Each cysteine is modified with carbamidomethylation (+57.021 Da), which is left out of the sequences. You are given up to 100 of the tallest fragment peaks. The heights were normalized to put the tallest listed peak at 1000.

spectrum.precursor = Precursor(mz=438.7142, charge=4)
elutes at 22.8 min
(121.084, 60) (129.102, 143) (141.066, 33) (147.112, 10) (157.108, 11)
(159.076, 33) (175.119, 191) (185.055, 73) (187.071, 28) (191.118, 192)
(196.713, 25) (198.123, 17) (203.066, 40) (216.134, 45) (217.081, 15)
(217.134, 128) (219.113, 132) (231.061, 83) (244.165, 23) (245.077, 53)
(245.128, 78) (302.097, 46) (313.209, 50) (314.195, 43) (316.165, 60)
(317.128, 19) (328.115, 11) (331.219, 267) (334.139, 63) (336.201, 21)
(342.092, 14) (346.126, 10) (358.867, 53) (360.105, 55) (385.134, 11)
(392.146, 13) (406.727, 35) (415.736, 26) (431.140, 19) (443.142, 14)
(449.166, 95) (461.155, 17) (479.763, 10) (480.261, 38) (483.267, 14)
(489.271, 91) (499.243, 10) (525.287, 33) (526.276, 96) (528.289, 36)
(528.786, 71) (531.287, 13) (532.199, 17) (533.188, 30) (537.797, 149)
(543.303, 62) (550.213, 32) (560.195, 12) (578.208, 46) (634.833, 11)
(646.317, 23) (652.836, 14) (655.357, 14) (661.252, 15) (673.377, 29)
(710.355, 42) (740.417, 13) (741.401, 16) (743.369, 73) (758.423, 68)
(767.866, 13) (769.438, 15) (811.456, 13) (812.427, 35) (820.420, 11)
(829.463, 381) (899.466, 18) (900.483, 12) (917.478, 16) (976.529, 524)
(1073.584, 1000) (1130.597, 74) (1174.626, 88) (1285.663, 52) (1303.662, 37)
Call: FADDETPFASKPDRR (confidence 0.99)
Calculated monoisotopic mass: 1750.8275 Da
Backbone bonds with an ion: 12 of 14
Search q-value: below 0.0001
Source protein: Ankyrin repeat protein (SMACR_04900, A0A8S8ZRJ0)
Protein positions: 1816-1830
Species: Sordaria macrospora
Assignments: 141.066 int. AS-H2O, 157.108 y1-H2O, 159.076 int. AS, 175.119 y1, 187.071 int. AD, 191.118 a2, 198.123 int. SK-H2O, 203.066 int. DD-CO, 216.134 int. SK, 217.081 int. DE-CO, 217.134 int. PF-CO, 219.113 b2, 231.061 int. DD, 245.077 int. DE, 245.128 int. PF, 302.097 int. ADD, 313.209 y2-H2O, 314.195 y2-NH3, 316.165 int. PFA, 328.115 int. DET-H2O, 331.219 y2, 334.139 b3, 336.201 y5²⁺, 342.092 int. DDE-H2O, 346.126 int. DET, 360.105 int. DDE, 431.140 int. ADDE, 449.166 b4, 479.763 y8-H2O²⁺, 525.287 y4-H2O, 526.276 y4-NH3, 528.289 y9-H2O²⁺, 528.786 y9-NH3²⁺, 543.303 y4, 550.213 a5, 560.195 b5-H2O, 578.208 b5, 661.252 b6-H2O, 740.417 y6-H2O, 741.401 y6-NH3, 758.423 y6, 811.456 y7-H2O, 829.463 y7, 976.529 y8, 1073.584 y9, 1174.626 y10, 1285.663 y11-H2O, 1303.662 y11

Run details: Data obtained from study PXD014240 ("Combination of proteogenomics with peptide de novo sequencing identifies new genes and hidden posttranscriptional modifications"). In terms of species, the sample is from Sordaria macrospora. Experimental condition: strain: R19027 (wild type); genotype: wild type; genome: PRJNA391581; material: mycelium; time: 7 days; medium: BMM liquid medium; method: trypsin digestion, pH 8. The protease used was trypsin.